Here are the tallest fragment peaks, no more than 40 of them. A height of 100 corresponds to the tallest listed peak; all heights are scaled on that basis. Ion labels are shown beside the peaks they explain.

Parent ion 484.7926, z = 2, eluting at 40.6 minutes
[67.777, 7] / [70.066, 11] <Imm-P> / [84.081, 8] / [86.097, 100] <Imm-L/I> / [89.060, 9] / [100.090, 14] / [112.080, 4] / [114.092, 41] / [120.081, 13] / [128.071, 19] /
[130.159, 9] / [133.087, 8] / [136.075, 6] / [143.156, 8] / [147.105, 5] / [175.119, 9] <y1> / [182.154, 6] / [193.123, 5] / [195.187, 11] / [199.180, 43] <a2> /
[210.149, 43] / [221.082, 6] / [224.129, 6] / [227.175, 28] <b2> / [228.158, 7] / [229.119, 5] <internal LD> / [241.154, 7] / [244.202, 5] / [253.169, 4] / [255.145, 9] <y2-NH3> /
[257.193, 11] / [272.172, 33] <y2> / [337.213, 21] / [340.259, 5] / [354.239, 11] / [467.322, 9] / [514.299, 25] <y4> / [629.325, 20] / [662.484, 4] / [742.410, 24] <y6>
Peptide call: LLDLLEPR
Confidence: 0.70
Close rivals: LLLDLEPR (0.25)
Measured neutral mass: 967.571 Da

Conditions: Sample conditions: organism: Physcomitrella patens. Enzyme used for proteolysis: trypsin. What were the spectra measured on? Q Exactive.